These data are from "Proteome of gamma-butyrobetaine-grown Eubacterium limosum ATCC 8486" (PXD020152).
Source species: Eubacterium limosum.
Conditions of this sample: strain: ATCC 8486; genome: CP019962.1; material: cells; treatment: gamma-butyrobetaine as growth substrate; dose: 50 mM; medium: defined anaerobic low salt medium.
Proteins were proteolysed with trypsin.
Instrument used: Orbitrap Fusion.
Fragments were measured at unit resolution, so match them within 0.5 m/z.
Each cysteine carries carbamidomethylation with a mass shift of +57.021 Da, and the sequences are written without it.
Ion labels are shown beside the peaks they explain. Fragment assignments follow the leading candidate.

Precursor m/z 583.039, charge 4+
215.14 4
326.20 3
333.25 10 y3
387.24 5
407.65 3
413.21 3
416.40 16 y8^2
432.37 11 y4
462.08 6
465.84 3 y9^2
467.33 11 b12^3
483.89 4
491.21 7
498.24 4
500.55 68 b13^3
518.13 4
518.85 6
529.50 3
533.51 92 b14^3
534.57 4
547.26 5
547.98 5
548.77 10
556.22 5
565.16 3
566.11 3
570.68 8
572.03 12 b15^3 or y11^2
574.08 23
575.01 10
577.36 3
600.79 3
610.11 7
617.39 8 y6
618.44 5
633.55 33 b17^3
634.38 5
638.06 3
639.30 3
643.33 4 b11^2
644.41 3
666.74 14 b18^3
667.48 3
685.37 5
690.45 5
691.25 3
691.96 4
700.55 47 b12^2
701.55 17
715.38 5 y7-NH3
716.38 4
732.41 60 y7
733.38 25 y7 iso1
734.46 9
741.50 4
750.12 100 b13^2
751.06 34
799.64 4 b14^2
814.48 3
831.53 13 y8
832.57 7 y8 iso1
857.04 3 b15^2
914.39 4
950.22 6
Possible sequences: {"IVHFDDSKDEVNVVDNAVADK": 0.99}
PTMs: none; Chemical formula: C100H157N27O37; Calculated mass: 2328.1234 Da; Matched intensity: 68%; Backbone bonds with an ion: 7 of 20; Neutral mass: 2328.127 Da